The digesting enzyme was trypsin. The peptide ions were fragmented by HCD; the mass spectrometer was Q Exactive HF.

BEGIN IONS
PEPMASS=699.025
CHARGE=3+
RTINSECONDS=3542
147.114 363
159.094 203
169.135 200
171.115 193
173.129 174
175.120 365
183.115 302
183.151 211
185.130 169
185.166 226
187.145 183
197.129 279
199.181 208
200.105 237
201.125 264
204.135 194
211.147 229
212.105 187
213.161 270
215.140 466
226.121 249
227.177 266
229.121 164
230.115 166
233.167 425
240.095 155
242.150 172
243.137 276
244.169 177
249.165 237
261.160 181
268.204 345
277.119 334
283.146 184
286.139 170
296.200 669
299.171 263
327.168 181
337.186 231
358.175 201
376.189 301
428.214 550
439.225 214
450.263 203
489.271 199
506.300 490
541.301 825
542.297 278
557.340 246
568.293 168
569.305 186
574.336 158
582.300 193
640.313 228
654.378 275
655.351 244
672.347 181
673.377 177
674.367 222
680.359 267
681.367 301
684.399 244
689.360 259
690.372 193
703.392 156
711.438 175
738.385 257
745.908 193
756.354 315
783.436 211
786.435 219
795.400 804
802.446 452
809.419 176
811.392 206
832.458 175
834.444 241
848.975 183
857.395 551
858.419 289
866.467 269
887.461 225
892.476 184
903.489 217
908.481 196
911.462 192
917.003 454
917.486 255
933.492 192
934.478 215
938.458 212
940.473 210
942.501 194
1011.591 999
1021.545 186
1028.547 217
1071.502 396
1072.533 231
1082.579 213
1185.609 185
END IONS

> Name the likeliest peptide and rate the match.
(+57.02)-IQEIIEQLDVTTSEYEK [good]

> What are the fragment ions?
147.114 y1
171.115 b1
299.171 b2
428.214 b3
439.225 y3
541.301 b4
654.378 b5
756.354 y6
783.436 b6
834.444 y14^2
857.395 y7
938.458 y8-H2O
1071.502 y9

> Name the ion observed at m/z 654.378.
The ion at m/z 654.378 is b5, corresponding to the first 5 residues (IQEII), charge 1+.

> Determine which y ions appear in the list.
y1, y3, y6, y7, y9 and y14.

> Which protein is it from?
60 kDa heat shock protein, mitochondrial (HSPD1, P10809), residues 371 to 387.

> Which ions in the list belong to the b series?
b1, b2, b3, b4, b5 and b6.